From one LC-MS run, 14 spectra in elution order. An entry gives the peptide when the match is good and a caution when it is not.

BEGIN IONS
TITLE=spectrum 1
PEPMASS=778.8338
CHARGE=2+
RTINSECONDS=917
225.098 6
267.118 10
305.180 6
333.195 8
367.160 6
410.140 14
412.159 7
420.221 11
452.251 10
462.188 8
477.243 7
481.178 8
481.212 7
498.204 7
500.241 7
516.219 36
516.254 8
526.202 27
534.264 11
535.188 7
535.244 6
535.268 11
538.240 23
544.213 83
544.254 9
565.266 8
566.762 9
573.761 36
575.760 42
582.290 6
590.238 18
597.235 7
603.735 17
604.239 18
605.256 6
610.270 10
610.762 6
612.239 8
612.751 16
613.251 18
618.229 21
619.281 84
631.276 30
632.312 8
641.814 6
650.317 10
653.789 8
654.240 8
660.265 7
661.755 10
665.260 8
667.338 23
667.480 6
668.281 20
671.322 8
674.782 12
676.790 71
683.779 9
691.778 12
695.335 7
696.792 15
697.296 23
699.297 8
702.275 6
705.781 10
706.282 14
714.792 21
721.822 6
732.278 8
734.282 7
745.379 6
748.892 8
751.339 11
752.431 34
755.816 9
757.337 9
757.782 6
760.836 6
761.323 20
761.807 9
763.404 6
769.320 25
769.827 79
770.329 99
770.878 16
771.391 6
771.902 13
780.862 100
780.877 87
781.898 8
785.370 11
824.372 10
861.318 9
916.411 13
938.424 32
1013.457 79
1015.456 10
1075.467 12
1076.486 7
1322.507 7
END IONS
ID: GFN[Deamidated]SHPMNHGGSWK (very high, 99%)
Annotation: 770.329 precursor-H2O++ isotope; 619.281 y11++; 544.213 b5; 769.827 precursor-H2O++; 1013.457 y9; 676.790 y12++; 575.760 y10++; 516.219 a5; 526.202 b5-H2O; 668.281 y12-NH3++; 604.239 b12-H2O++ isotope; 603.735 b12-H2O++; 706.282 b13++ isotope; 916.411 y8; 420.221 y3; 534.264 y5; 785.370 y7; 610.270 y11-H2O++; 705.781 b13++; 566.762 y10-H2O++; 671.322 y6; 516.254 y5-H2O; 477.243 y4; 225.098 int SH; 610.762 y11-NH3++

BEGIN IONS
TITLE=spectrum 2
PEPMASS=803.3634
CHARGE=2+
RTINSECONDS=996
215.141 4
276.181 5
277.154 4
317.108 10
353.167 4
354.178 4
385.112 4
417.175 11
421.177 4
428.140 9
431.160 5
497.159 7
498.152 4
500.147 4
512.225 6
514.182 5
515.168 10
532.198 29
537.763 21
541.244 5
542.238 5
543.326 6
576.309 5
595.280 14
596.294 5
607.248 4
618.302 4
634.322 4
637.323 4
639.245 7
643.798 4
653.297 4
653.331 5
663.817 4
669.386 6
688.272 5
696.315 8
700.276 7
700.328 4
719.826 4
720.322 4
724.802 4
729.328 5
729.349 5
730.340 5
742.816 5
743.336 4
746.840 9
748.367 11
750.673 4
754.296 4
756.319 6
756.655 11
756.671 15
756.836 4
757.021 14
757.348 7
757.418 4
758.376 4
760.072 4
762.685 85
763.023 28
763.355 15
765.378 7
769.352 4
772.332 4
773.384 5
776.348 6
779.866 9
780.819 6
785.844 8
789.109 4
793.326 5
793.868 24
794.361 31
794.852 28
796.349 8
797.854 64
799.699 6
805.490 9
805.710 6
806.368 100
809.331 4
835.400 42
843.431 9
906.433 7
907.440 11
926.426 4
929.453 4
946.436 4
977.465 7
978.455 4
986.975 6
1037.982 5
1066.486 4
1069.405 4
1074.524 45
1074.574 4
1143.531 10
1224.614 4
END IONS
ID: NTSNDPAASNMN[Deamidated]AVAK (low, 45%); else another sequence or form (low, 55%)
Annotation: 1074.524 y11; 835.400 y8; 794.361 precursor-H2O++; 532.198 b5; 794.852 precursor-NH3++; 537.763 y11++; 595.280 y12++; 417.175 b4; 748.367 y7; 515.168 b5-NH3; 317.108 int SND; 977.465 y10; 906.433 y9; 514.182 b5-H2O; 754.296 b8-NH3; 634.322 y6

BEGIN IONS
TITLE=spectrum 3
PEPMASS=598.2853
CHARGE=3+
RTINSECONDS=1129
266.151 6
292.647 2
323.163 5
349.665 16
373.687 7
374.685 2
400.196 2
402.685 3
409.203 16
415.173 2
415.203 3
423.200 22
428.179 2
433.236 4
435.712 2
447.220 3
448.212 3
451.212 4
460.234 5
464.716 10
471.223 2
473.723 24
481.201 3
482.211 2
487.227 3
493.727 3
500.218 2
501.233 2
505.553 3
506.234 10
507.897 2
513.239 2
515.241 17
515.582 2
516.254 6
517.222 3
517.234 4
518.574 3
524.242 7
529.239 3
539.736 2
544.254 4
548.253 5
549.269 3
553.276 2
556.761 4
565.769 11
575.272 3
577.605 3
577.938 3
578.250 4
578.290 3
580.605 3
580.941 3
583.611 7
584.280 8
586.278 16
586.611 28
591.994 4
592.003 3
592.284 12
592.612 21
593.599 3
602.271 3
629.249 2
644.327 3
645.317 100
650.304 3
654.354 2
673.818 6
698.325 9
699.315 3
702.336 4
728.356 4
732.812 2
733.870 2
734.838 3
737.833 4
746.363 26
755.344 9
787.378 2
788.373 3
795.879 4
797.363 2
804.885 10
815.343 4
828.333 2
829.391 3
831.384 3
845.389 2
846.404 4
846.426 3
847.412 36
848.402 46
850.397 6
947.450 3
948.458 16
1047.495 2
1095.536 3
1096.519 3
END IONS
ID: no reliable match

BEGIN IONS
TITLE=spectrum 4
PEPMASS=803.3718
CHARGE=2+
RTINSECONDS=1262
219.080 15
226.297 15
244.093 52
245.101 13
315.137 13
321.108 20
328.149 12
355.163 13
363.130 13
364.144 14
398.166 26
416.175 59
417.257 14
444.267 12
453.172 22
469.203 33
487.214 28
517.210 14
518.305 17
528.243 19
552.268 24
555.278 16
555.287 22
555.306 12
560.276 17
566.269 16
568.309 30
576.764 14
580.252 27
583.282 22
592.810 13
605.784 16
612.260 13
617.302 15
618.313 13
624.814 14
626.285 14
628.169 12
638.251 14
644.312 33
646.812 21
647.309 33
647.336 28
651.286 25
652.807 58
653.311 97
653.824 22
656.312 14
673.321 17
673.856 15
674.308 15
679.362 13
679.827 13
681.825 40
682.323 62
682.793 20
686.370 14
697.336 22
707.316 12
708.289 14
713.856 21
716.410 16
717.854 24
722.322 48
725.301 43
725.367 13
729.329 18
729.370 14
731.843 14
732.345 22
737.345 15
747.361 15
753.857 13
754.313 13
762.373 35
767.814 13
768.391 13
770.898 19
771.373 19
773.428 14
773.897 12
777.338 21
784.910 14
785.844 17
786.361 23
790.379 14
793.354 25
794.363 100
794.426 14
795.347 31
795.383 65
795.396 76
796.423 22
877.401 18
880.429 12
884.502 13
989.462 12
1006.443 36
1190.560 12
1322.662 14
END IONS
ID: DQATAIEDDETRNK (very high, 99%)
Annotation: 794.363 precursor-H2O++; 682.323 y12++ isotope; 416.175 b4; 244.093 b2; 681.825 y12++; 1006.443 y8; 762.373 y6; 469.203 b5-H2O; 487.214 b5; 647.336 y5; 398.166 b4-H2O; 583.282 b6-NH3; 729.329 b7; 877.401 y7; 560.276 y9++; 673.321 y12-NH3++; 518.305 y4; 737.345 y13-NH3++; 417.257 y3; 1190.560 y10

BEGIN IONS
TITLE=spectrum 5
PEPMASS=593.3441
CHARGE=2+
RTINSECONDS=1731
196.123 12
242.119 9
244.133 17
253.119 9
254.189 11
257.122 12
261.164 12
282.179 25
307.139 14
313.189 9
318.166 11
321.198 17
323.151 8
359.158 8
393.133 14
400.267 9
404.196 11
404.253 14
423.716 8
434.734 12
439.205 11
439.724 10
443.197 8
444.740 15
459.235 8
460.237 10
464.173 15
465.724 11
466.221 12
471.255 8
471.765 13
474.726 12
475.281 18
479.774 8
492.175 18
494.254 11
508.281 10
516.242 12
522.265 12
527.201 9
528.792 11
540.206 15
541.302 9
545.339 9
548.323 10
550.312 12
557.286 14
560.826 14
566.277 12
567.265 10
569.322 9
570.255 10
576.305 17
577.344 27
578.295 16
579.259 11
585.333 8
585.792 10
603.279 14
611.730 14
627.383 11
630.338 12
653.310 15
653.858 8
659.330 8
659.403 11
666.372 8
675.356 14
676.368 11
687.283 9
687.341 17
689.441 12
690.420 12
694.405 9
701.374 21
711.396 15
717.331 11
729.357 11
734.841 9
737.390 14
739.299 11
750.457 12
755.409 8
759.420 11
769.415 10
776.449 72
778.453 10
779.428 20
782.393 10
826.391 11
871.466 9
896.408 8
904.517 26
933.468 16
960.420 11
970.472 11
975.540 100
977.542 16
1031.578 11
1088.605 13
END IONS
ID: PLAQSLTASLGK (moderate, 65%); else another sequence or form (very low, 35%)
Annotation: 975.540 y10; 776.449 y8; 904.517 y9; 282.179 b3; 475.281 y5; 711.396 b7; 404.253 y4; 1088.605 y11; 759.420 y8-NH3; 254.189 a3

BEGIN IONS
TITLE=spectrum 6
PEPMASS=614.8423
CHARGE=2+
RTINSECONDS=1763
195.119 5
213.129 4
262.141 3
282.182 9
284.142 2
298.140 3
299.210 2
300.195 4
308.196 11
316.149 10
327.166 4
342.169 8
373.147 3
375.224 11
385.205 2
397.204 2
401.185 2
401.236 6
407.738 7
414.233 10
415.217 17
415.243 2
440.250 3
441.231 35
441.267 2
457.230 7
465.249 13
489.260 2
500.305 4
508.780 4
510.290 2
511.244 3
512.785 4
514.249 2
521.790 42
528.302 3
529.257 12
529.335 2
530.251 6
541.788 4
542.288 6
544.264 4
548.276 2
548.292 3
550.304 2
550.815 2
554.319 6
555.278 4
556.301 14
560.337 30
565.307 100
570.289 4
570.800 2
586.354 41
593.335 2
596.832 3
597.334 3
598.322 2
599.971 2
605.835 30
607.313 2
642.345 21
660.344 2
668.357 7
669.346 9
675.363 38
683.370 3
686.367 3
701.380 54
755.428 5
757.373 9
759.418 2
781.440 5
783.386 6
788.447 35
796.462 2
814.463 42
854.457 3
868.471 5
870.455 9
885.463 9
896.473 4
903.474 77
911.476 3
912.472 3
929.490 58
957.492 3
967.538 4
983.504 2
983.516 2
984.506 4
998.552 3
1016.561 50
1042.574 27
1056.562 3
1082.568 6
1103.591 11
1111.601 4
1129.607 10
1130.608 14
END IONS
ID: no peptide assigned

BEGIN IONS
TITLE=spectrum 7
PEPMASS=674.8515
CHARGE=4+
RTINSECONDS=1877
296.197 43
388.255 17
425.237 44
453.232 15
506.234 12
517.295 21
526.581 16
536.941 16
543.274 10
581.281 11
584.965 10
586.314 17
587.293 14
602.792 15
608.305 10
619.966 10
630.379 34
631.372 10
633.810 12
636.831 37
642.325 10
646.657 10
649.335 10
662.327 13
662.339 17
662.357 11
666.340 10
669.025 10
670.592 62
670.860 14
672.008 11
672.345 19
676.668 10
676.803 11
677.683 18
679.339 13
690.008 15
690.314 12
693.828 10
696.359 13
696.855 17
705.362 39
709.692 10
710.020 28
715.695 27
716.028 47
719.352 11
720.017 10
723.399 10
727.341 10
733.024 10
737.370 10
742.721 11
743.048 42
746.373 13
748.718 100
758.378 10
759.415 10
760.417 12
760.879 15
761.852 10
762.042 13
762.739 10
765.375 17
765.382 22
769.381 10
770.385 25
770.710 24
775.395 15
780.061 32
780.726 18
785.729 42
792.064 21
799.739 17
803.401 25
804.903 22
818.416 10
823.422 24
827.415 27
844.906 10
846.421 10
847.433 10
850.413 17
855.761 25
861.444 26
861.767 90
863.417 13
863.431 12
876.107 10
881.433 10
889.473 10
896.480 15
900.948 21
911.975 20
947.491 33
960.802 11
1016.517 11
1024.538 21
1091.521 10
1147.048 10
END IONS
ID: IN[Ammonia-loss]IEVNHATLAQHTFQHELEVAAK (low, 60%); else INIEVN[Ammonia-loss]HATLAQHTFQHELEVAAK (very low, 10%); else another sequence or form (very low, 30%)
Annotation, assuming the first: 748.718 y20+++; 861.767 y23+++; 670.592 precursor-NH3++++; 716.028 y19+++ isotope; 425.237 a4; 296.197 a3; 705.362 y12++; 636.831 y11++; 630.379 y6; 947.491 y17++; 715.695 y19+++; 861.444 y15++; 803.401 b7; 770.385 b20+++; 804.903 y14++; 900.948 b16++; 517.295 y5; 1024.538 y9; 911.975 y16++; 677.683 y18+++; 696.855 y12-H2O++ isotope; 586.314 y10++; 388.255 y4; 536.941 y14+++; 896.480 y8; 453.232 b4; 760.879 y13-NH3++; 696.359 y12-H2O++; 759.415 y7; 769.381 y13++; 646.657 b17+++; 666.340 b6

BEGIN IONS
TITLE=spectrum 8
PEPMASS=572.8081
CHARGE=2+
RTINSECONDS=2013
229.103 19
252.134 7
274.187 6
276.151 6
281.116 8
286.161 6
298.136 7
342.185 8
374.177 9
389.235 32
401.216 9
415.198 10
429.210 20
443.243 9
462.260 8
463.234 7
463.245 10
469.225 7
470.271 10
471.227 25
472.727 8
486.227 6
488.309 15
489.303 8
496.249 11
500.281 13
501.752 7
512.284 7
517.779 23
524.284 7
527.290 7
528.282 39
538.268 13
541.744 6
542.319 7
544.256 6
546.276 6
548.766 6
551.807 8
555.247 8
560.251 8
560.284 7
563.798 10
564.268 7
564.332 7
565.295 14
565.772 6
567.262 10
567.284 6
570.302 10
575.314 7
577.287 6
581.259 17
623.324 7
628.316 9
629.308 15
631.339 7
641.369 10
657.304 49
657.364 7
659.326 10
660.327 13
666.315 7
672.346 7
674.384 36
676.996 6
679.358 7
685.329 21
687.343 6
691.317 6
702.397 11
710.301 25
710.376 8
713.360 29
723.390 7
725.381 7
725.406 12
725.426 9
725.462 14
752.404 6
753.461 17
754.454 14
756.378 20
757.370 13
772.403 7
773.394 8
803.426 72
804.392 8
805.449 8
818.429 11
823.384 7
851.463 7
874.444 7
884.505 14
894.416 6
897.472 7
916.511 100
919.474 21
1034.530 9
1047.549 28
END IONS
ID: PMIEWVIEK (very high, 99%)
Annotation: 916.511 y7; 803.426 y6; 657.304 b5; 528.282 int IEWV; 674.384 y5; 389.235 y3; 1047.549 y8; 471.227 b4; 429.210 int IEW; 756.378 b6; 229.103 b2; 488.309 y4; 629.308 a5; 563.798 precursor-H2O++; 415.198 int EWV; 374.177 int MIE; 342.185 b3; 560.251 int MIEW; 851.463 b7-H2O; 524.284 y8++; 657.364 y5-NH3; 276.151 y2

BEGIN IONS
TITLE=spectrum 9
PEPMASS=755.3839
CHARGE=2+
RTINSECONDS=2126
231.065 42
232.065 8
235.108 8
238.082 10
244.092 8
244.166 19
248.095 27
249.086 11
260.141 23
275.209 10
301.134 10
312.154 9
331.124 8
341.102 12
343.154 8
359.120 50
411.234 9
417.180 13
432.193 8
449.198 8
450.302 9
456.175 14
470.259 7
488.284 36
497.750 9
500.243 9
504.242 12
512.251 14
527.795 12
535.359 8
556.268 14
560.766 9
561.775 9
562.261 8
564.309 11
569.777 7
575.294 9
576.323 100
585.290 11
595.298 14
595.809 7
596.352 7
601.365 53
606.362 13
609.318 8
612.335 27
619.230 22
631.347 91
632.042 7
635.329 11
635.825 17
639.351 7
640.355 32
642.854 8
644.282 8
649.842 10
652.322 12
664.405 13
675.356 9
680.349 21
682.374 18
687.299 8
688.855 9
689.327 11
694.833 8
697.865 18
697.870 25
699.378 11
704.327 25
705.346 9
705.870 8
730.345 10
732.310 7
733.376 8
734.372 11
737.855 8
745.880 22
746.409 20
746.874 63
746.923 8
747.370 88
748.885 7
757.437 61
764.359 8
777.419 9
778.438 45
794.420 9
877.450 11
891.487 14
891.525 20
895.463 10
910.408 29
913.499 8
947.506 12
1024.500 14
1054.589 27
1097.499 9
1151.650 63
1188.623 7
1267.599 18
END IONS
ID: N[Deamidated]DQPYINEFLKK (very high, 99%)
Annotation: 576.323 y9++; 631.347 y10-H2O++; 747.370 precursor-NH3++ isotope; 1151.650 y9; 746.874 precursor-NH3++; 359.120 b3; 778.438 y6; 231.065 b2; 640.355 y10++; 1054.589 y8; 704.327 a6; 697.870 y11++; 619.230 b5; 891.525 y7; 456.175 b4; 664.405 y5; 527.795 y8++; 504.242 int INEF; 275.209 y2; 688.855 y11-H2O++; 535.359 y4; 331.124 a3; 764.359 int PYINEF; 732.310 b6

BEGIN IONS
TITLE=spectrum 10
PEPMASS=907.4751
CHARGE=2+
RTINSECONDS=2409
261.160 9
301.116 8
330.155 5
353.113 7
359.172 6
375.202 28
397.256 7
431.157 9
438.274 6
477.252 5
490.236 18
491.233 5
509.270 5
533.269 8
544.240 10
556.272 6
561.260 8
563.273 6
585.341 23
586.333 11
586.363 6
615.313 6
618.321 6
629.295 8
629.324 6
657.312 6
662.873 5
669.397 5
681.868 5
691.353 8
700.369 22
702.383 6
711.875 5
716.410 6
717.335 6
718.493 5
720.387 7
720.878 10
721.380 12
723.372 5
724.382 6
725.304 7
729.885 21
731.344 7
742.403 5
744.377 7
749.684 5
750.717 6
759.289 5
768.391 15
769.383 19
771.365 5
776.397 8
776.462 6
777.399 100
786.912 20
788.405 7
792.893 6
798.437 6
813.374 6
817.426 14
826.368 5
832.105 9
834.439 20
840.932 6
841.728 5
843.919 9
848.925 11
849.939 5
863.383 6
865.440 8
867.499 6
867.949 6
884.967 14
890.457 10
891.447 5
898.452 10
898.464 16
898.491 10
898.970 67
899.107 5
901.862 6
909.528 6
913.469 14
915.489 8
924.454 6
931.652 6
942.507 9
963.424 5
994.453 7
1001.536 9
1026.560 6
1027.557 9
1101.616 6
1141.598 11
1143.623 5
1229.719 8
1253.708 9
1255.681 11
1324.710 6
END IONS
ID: FLNN[Deamidated]ALNLNVDFYKK (high, 95%)
Annotation: 777.399 y13++; 898.970 precursor-NH3++; 375.202 b3; 585.341 y4; 700.369 y5; 834.439 b14++; 490.236 b4; 898.464 precursor-H2O++; 768.391 y13-H2O++; 913.469 y7; 544.240 b5-NH3; 261.160 b2; 1253.708 y10; 301.116 int NN[Deamidated]A; 561.260 b5; 720.387 y12++; 788.405 b7; 657.312 b6-NH3; 1026.560 y8; 1324.710 y11; 438.274 y3; 662.873 y11++; 771.365 b7-NH3; 711.875 y12-NH3++

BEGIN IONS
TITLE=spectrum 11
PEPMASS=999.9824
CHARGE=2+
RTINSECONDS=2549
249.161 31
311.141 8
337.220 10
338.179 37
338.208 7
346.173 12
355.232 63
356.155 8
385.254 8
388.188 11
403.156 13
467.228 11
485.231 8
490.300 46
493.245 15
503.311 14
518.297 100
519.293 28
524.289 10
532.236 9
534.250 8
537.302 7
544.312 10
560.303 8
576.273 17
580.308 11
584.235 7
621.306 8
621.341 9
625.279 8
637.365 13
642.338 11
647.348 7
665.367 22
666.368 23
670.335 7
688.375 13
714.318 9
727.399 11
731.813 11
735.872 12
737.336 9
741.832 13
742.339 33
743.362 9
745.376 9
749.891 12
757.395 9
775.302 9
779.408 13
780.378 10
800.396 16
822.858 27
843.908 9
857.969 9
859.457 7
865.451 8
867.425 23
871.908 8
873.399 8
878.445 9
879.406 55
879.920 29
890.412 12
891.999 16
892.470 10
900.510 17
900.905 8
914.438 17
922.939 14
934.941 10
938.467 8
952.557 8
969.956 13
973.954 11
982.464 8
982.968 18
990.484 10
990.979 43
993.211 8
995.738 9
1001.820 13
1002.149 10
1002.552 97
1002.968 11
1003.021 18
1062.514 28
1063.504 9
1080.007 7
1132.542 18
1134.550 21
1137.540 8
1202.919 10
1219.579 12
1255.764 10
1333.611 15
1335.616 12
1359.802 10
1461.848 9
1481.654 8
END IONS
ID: IQIYFN[Deamidated]SAFGNYIEYR (low, 60%); else IQIYFNSAFGNYIEYR selected as M+1 (very low, 20%); else another sequence or form (very low, 20%)
Annotation, assuming the first: 518.297 b4; 355.232 b3; 879.406 y14++; 490.300 a4; 990.979 precursor-H2O++; 338.179 y2; 822.858 y13++; 867.425 b7; 665.367 b5; 1132.542 y9; 914.438 y7; 1219.579 y10; 580.308 y4; 467.228 y3; 934.941 y15-NH3++; 337.220 b3-H2O; 780.378 b6; 743.362 y5; 938.467 b8; 1481.654 y12; 647.348 b5-H2O; 338.208 b3-NH3

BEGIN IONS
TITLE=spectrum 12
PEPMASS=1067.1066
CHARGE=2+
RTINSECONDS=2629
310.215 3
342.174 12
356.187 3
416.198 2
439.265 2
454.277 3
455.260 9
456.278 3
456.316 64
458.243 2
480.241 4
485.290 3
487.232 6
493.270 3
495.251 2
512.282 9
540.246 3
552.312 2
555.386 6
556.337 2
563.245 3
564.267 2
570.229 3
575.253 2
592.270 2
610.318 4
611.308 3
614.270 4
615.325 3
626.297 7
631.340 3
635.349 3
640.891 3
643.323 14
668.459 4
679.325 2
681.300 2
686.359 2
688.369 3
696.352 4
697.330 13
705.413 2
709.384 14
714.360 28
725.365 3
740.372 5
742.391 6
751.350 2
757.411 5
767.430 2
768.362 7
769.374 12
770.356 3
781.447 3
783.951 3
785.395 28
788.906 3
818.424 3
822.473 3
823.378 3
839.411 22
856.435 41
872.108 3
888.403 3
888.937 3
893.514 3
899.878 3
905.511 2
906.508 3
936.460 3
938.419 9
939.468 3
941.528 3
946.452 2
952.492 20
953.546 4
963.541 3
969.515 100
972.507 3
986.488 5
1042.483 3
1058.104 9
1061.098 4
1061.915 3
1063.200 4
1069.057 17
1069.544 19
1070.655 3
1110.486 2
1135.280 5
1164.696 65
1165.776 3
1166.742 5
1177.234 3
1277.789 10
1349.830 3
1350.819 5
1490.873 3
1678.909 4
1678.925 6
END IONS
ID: NINLGMAAALPN[Deamidated]GNLIVPVIK (moderate, 75%); else NINLGMAAALPNGN[Deamidated]LIVPVIK (very low, 20%)
Annotation, assuming the first: 969.515 b10; 1164.696 y11; 456.316 y4; 856.435 b9; 785.395 b8; 714.360 b7; 839.411 b9-NH3; 952.492 b10-NH3; 643.323 b6; 697.330 b7-NH3; 342.174 b3; 1277.789 y12; 455.260 b4; 512.282 b5; 1058.104 precursor-H2O++; 768.362 b8-NH3; 626.297 b6-NH3; 555.386 y5; 1678.925 y17; 953.546 y19++; 610.318 int PN[Deamidated]GNLI; 668.459 y6; 696.352 b7-H2O; 615.325 a6; 1490.873 y15; 495.251 b5-NH3; 686.359 a7; 416.198 int NLGM

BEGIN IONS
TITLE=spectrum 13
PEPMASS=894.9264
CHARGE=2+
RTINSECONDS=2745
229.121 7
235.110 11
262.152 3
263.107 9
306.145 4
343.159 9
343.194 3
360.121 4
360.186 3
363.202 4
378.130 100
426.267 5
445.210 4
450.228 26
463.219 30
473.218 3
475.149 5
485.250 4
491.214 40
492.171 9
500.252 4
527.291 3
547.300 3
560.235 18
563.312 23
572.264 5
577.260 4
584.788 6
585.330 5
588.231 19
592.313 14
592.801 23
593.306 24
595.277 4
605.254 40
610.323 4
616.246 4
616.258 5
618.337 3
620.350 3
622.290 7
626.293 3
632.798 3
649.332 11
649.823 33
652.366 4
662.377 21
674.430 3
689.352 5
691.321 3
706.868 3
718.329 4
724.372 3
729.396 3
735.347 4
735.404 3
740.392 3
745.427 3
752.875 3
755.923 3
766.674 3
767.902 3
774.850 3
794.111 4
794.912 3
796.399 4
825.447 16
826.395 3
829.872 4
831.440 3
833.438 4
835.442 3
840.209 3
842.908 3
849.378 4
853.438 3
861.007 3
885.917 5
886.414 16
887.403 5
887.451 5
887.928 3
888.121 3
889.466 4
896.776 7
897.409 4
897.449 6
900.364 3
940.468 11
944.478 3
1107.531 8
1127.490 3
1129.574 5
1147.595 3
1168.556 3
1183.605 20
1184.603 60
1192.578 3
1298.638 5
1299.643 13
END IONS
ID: DFDINPFN[Deamidated]YVLSTSR (very high, 99%)
Annotation: 378.130 b3; 1184.603 y10; 605.254 b5; 491.214 b4; 649.823 y11++; 463.219 a4; 450.228 y4; 593.306 y10++ isotope; 592.801 y10++; 563.312 y5; 662.377 y6; 588.231 b5-NH3; 886.414 precursor-NH3++; 825.447 y7; 940.468 y8; 235.110 a2; 343.159 int DIN; 263.107 b2; 622.290 int PFN[Deamidated]YV; 885.917 precursor-H2O++; 1298.638 y11; 849.378 b7; 577.260 a5; 360.121 b3-H2O; 363.202 y3; 262.152 y2; 1127.490 b9

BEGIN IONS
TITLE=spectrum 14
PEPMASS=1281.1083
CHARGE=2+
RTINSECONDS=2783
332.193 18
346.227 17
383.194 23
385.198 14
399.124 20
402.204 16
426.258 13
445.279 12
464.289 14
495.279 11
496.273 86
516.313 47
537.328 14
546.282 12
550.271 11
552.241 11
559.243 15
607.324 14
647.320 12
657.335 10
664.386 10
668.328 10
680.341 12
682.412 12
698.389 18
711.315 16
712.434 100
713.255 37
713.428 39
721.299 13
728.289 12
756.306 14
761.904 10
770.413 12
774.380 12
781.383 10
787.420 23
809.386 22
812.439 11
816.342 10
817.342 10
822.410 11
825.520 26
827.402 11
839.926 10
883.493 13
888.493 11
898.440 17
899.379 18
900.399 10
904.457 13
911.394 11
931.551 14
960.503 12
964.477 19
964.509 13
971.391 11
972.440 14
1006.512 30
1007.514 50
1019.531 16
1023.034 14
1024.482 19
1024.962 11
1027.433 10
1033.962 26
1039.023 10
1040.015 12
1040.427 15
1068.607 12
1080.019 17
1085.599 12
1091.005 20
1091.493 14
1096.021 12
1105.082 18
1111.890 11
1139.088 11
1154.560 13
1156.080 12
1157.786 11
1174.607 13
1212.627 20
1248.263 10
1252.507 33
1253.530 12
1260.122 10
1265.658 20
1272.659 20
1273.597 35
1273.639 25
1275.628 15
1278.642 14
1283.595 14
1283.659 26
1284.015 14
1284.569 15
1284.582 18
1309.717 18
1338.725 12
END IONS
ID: IIELWDLGQQIPN[Deamidated]ETVNENGMF (very low, 35%); else IIELWDLGQQIPNETVNEN[Deamidated]GMF (very low, 20%); else another sequence or form (low, 45%)
Annotation, assuming the first: 1252.507 y11; 1309.717 b11; 1040.427 y9; 883.493 b7; 770.413 b6; 911.394 y8

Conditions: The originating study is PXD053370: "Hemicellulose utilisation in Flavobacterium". Sampled organism(s): Flavobacterium sp. F52. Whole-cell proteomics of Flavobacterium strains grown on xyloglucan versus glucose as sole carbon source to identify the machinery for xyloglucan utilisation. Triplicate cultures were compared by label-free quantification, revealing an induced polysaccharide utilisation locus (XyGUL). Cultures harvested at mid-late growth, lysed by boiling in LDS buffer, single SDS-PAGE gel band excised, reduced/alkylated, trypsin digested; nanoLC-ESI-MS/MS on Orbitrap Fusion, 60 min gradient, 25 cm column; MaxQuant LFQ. Sample conditions: strain: DSM2064 (UW101); material: whole cells; medium: minimal A medium with xyloglucan. The proteins had been digested by trypsin. The instrument was Orbitrap Fusion.